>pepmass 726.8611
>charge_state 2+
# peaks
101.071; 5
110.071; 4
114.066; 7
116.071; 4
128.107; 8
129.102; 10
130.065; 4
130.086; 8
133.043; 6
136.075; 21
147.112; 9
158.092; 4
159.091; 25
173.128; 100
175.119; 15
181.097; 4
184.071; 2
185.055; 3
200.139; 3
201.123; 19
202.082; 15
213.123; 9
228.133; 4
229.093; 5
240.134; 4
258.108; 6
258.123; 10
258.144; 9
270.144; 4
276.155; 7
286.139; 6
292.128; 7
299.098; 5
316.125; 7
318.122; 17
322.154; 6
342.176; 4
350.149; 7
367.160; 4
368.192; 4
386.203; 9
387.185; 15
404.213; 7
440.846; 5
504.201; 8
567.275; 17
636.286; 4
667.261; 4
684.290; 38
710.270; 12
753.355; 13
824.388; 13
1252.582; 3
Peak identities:
mz,ion
101.071,immonium Q
129.102,y1-H2O
130.086,y1-NH3
136.075,immonium Y
147.112,y1
159.091,immonium W
173.128,a2
184.071,int(SN-H2O)
200.139,int(NL-CO)
201.123,b2
202.082,int(SN)
228.133,int(NL)
229.093,int(NN)
258.108,int(QE)
258.123,int(AW)
258.144,y2-H2O
270.144,b3-H2O
276.155,y2
292.128,int(YQ)
316.125,int(SNN)
322.154,int(WY-CO)
342.176,int(NNL)
350.149,int(WY)
386.203,y3-H2O
387.185,y3-NH3
404.213,y3
567.275,y4
753.355,y5
824.388,y6
1252.582,y10
Sequence: SISNNLAWYQEK (very high)
Modifications: none | Calculated mass: 1451.7045 Da | Matched intensity: 67% | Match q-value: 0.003 | Source protein: Ig-like domain-containing protein (ENSRNOG00000065855, A0A0G2JW41) | Protein positions: 28-39 | Precursor neutral mass: 1451.708 Da | Residues the ladder does not order: S1-I2, S3-L6

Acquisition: The sample was taken from Rattus norvegicus. Sample conditions: method: nanoLC-MS/MS, data-dependent acquisition, label-free. Digestion was done with trypsin.